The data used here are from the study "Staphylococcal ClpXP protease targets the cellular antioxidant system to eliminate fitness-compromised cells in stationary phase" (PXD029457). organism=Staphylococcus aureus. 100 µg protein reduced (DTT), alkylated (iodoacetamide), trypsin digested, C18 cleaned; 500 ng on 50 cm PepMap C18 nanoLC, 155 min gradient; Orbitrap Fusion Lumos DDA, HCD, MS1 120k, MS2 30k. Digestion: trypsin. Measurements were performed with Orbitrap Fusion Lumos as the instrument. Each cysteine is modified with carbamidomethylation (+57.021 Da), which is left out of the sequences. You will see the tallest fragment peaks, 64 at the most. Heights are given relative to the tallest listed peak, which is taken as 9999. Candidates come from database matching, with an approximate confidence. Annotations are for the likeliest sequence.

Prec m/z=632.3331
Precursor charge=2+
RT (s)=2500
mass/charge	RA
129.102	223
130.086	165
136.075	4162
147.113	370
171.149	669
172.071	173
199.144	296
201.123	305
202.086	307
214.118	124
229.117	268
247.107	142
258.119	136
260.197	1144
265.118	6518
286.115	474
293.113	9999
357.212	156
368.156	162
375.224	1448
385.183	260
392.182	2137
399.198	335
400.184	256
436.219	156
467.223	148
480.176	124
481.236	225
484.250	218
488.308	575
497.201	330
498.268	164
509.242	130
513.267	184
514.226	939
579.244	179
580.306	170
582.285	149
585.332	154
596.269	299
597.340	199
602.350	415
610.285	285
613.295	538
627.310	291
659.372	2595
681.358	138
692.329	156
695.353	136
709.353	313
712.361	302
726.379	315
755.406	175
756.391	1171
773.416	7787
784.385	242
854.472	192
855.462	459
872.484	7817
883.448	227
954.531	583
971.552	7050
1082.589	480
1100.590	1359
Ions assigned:
m/z 147.113: y1
m/z 260.197: y2
m/z 375.224: y3
m/z 488.308: y4
m/z 602.350: y5
m/z 659.372: y6
m/z 773.416: y7
m/z 872.484: y8
m/z 971.552: y9
m/z 1100.590: y10
m/z 293.113: b2
m/z 392.182: b3
m/z 129.102: y1-H2O
m/z 130.086: y1-NH3
m/z 357.212: y3-H2O
m/z 755.406: y7-H2O
m/z 756.391: y7-NH3
m/z 854.472: y8-H2O
m/z 855.462: y8-NH3
m/z 954.531: y9-NH3
m/z 1082.589: y10-H2O
m/z 265.118: a2
m/z 171.149: internal VV-CO
m/z 172.071: internal NG
m/z 199.144: internal VV
m/z 201.123: internal EV-CO
m/z 214.118: internal VN
m/z 229.117: internal EV
m/z 286.115: internal NGN
m/z 385.183: internal VNGN
m/z 399.198: internal NGNI
m/z 400.184: internal GNID
m/z 136.075: Imm-Y
Candidate peptides: {"YEVVNGNIDLK": "99%"}
PTMs: none
Explained intensity: 89%
Bond coverage: 10 of 10
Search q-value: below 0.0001
Neutral mass: 1262.652 Da
Order taken from the database: none